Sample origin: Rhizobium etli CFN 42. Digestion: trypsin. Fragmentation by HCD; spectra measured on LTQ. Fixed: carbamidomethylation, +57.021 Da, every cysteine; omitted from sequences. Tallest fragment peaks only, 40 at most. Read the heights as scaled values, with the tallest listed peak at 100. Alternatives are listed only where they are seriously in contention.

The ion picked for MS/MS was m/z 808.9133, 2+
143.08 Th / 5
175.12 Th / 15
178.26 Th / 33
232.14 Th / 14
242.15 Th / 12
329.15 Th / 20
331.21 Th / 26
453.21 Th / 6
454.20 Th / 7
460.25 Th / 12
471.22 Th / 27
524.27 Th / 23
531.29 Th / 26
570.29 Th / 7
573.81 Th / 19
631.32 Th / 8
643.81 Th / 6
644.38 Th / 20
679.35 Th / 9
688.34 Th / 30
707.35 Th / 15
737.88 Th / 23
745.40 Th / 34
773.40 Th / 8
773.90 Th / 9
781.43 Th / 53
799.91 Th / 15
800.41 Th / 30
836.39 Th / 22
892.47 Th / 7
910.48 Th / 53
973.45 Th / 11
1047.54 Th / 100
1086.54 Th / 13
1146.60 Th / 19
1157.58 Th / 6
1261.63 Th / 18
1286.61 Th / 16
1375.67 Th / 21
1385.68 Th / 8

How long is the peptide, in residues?
15 residues long.

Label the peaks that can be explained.
y1+ +R 175.12, y2+ +G 232.14, y3+ +V 331.21, y4+ +E 460.25, y5+ +A 531.29, y6+ +L 644.38, y7+ +H 781.43, y8+ +E 910.48, y9+ +H 1047.54, y9++ 524.27, y10+ +V 1146.60, y10++ 573.81, y11+ +D 1261.63, y11++ 631.32, y12+ +N 1375.67, y12++ 688.34, y13++ +V 737.88, y14++ +A 773.40, b2+ +AA 143.08, b3+ +V 242.15, b5+ +ND 471.22, b6+ +V 570.29, b7+ +H 707.35, b8+ +E 836.39, b9+ +H 973.45, b10+ +L 1086.54, b11+ +A 1157.58, b12+ +E 1286.61, b12++ 643.81, b13+ +V 1385.68, y8-H2O+ 892.47, b5-H2O+ 453.21, b5-NH3+ 454.20, a7+ 679.35, precursor-H2O++ 799.91, precursor-NH3++ 800.41, int(VND) 329.15, y14++ 13C 773.90

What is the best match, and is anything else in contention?
1. AAVNDVHEHLAEVGR (99%)